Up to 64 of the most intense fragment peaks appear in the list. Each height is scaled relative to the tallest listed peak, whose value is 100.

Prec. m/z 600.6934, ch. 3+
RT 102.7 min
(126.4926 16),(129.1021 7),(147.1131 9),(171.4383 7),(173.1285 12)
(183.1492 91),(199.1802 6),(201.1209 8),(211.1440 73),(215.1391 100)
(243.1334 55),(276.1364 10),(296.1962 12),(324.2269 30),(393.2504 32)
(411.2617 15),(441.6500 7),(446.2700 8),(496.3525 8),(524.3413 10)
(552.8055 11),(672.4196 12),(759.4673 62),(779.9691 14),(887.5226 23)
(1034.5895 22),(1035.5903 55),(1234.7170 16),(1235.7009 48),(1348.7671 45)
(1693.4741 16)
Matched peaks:
- 147.1131: y1 +K
- 446.2700: y4 +NGK
- 759.4673: y7 +SLL
- 887.5226: y8 +Q
- 1034.5895: y9 +F
- 1234.7170: y11 +SI
- 243.1334: b2 +LE
- 129.1021: y1-H2O
- 215.1391: a2
- 324.2269: internal-PIL
- 524.3413: internal-PILSI
Possible sequences:
- LEPILSIFQSLLNGKK	probable, 90%
Elemental formula: C84H142N20O23
Calculated monoisotopic mass: 1799.0557 Da
Matched intensity: 41%
Bond coverage: 7 of 15
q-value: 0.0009
From protein: Importin N-terminal domain-containing protein (SMACR_04482, A0A8S9A044)
Protein positions: 717-732
Measured neutral mass: 1799.058 Da
Residues whose order the peaks leave open: L1-E2, P3-L5, S6-I7, S10-L12, N13-K15

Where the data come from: Organism: Sordaria macrospora. Conditions of this sample: strain: R19027 (wild type); genotype: wild type; genome: PRJNA391581; material: mycelium; time: 7 days; medium: BMM liquid medium; method: trypsin digestion, pH 8. The peptides result from digestion with trypsin.